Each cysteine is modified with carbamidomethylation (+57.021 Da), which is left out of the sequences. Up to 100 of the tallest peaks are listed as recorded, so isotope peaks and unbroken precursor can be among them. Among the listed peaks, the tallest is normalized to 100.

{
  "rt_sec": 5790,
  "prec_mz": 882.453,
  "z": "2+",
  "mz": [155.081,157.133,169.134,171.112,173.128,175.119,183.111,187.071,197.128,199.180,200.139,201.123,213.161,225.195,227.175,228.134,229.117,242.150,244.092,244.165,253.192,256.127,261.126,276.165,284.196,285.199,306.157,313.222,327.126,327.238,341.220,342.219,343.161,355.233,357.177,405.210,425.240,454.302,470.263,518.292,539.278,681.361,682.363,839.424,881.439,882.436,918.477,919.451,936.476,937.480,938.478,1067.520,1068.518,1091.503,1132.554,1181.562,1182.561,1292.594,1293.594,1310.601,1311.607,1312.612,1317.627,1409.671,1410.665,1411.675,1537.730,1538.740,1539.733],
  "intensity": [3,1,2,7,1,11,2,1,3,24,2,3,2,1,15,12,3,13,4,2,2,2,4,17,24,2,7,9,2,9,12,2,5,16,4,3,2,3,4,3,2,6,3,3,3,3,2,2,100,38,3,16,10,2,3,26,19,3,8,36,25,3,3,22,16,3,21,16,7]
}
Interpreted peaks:
y1 +R	175.119
y2 +T	276.165
y3 +E	405.210
y4 +L	518.292
y5 +Y	681.361
y7 +GT	839.424
y8 +P	936.476
y9 +M	1067.520
y10 +N	1181.562
y11 +E	1310.601
y12 +V	1409.671
y14 +GA	1537.730
b2 +II	227.175
b3 +G	284.196
b4 +A	355.233
b5 +V	454.302
y8-NH3	919.451
y11-H2O	1292.594
a2	199.180
a4	327.238
int PG	155.081
int IG	171.112
int VE-CO	201.123
int GAV	228.134
int VE	229.117
int IGA	242.150
int EN	244.092
int PGT	256.127
int IGAV	341.220
int VEN	343.161
int GAVE	357.177
b3 isotope	285.199
y5 isotope	682.363
y8 isotope	937.480
y8 2nd isotope	938.478
y9 isotope	1068.518
y10 isotope	1182.561
y11 isotope	1311.607
y11 2nd isotope	1312.612
y12 isotope	1410.665
y12 2nd isotope	1411.675
y14 isotope	1538.740
y14 2nd isotope	1539.733
Proposed peptide: IIGAVENMPGTYLETR, probability 0.99
Modified residues: none
Molecular formula: C77H126N20O25S
Monoisotopic mass: 1762.8924 Da
Share of listed intensity explained: 88%
Protein's organism: Ruegeria pomeroyi
Observed mass: 1762.891 Da
Specificity: one end was not made by the enzyme
Stretches of unproven order: G10-T11

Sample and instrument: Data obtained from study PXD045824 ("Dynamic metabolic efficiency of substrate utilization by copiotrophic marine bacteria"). Organisms in this study: Alteromonas macleodii and Ruegeria pomeroyi DSS-3. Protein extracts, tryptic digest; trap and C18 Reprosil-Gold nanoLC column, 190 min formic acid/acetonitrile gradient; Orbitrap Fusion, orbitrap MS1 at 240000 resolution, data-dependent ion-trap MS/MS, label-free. Conditions of this sample: strain: DSS-3; material: cells; medium: acetate. Digestion protease: trypsin. Mass spectrometer used: Orbitrap Fusion.